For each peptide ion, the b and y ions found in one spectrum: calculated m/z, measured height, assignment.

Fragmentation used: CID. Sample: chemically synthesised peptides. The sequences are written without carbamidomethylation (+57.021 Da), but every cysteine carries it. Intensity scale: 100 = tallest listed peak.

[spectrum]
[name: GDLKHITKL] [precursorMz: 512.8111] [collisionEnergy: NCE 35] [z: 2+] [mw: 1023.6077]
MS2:
260.197 / 6 [y2]
286.140 / 1 [b3]
306.197 / 1 [y5^2]
361.245 / 26 [y3]
370.245 / 6 [y6^2]
383.216 / 2 [b7^2]
414.235 / 1 [b4]
426.787 / 100 [y7^2]
447.264 / 71 [b8^2]
474.329 / 7 [y4]
484.300 / 3 [y8^2]
611.388 / 22 [y5]
664.378 / 13 [b6]
739.482 / 5 [y6]
765.425 / 19 [b7]
893.520 / 2 [b8]

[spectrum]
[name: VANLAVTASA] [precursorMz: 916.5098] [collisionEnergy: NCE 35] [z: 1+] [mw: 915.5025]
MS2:
398.240 / 2 [b4]
448.240 / 1 [y5]
469.277 / 9 [b5]
519.277 / 2 [y6]
568.345 / 27 [b6]
632.361 / 2 [y7]
669.393 / 20 [b7]
740.430 / 100 [b8]
746.404 / 3 [y8]
827.462 / 72 [b9]

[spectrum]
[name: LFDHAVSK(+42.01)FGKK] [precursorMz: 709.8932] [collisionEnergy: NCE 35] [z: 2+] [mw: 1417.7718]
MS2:
261.160 / 5 [b2]
275.208 / 3 [y2]
332.229 / 7 [y3]
342.179 / 2 [b6^2]
368.721 / 3 [y6^2]
376.187 / 3 [b3]
385.695 / 8 [b7^2]
453.774 / 1 [y8^2]
470.748 / 6 [b8^2]
479.298 / 11 [y4]
513.246 / 14 [b4]
522.303 / 100 [y9^2]
544.282 / 1 [b9^2]
572.793 / 4 [b10^2]
579.817 / 42 [y10^2]
584.283 / 28 [b5]
636.840 / 13 [b11^2]
649.403 / 10 [y5]
653.351 / 22 [y11^2]
683.351 / 39 [b6]
736.435 / 45 [y6]
770.383 / 5 [b7]
835.504 / 43 [y7]
906.541 / 43 [y8]
940.489 / 12 [b8]
1043.600 / 10 [y9]
1087.557 / 20 [b9]
1144.579 / 15 [b10]
1158.627 / 14 [y10]
1272.674 / 15 [b11]

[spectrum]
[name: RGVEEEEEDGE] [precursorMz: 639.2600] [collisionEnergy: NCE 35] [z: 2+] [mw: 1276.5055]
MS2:
205.082 / 20 [y2]
286.145 / 1 [b5^2]
313.198 / 7 [b3]
320.109 / 24 [y3]
415.188 / 3 [b7^2]
442.241 / 26 [b4]
449.151 / 17 [y4]
479.709 / 6 [b8^2]
537.223 / 18 [b9^2]
565.733 / 64 [b10^2]
571.283 / 37 [b5]
578.194 / 22 [y5]
700.326 / 54 [b6]
707.237 / 16 [y6]
829.369 / 81 [b7]
836.279 / 19 [y7]
958.411 / 100 [b8]
965.322 / 7 [y8]
1064.390 / 1 [y9]
1073.438 / 82 [b9]
1130.460 / 52 [b10]

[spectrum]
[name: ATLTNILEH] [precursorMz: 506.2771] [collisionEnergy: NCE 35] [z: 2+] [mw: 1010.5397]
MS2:
156.077 / 6 [y1]
173.092 / 19 [b2]
285.119 / 12 [y2]
286.176 / 5 [b3]
387.224 / 28 [b4]
398.203 / 52 [y3]
420.235 / 100 [y7^2]
470.759 / 9 [y8^2]
511.287 / 2 [y4]
614.351 / 15 [b6]
625.330 / 53 [y5]
726.378 / 93 [y6]
727.435 / 36 [b7]
839.462 / 75 [y7]
856.477 / 3 [b8]

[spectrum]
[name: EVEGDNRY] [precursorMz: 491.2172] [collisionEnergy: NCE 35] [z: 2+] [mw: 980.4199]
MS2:
182.081 / 4 [y1]
229.118 / 45 [b2]
338.182 / 2 [y2]
358.161 / 9 [b3]
377.162 / 5 [y6^2]
400.680 / 10 [b7^2]
415.182 / 2 [b4]
452.225 / 11 [y3]
530.209 / 6 [b5]
567.252 / 6 [y4]
624.274 / 30 [y5]
753.316 / 100 [y6]
800.353 / 4 [b7]